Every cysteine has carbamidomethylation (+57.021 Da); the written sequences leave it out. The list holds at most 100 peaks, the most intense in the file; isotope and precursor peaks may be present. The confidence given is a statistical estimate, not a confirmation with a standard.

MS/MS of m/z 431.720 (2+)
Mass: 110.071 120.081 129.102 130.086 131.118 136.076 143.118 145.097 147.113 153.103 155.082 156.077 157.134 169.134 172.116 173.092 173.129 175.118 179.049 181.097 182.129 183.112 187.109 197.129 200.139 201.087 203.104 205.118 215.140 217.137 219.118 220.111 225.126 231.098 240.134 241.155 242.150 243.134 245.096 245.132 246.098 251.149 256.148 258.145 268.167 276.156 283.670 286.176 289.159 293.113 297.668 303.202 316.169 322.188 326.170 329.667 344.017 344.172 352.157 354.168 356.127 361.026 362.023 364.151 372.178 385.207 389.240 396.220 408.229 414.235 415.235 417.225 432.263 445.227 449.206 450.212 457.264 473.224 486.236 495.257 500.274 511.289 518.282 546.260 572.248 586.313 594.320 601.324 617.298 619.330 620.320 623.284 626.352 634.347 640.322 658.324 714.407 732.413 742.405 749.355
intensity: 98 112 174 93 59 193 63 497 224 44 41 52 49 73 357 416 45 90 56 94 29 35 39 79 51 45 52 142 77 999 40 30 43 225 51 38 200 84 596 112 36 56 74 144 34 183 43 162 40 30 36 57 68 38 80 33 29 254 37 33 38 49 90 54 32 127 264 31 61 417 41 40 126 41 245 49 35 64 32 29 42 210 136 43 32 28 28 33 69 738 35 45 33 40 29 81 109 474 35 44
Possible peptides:
#1 TALQPM(ox)VS	0.95
Explained intensity: 23% | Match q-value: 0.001 | Source protein: Uromodulin (UMOD, P07911) | Location: 437-444 | Organism: Homo sapiens | Precursor neutral mass: 861.425 Da | Cleavage: one end was not made by the enzyme | Stretches of unproven order: T1-A2, V7-S8
Marked peaks:
  205.118 y2
  352.157 y3
  449.206 y4
  173.092 b2
  286.176 b3
  414.235 b4
  511.289 b5
  658.324 b6
  187.109 y2-H2O
  385.207 y4-CH4SO
  626.352 y6-CH4SO
  155.082 b2-H2O
  268.167 b3-H2O
  396.220 b4-H2O
  145.097 a2
  486.236 int(LQPM(ox))
  415.235 b4 M+1
  450.212 y4 M+1

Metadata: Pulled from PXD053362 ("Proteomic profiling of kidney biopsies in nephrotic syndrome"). In terms of species, the sample is from Homo sapiens. Recorded for this sample: material: laser-microdissected kidney biopsy tissue (FFPE); clinical group: idiopathic nephrotic syndrome. Cleavage enzyme: trypsin. Instrument: Orbitrap Exploris 480 (fragmentation by HCD).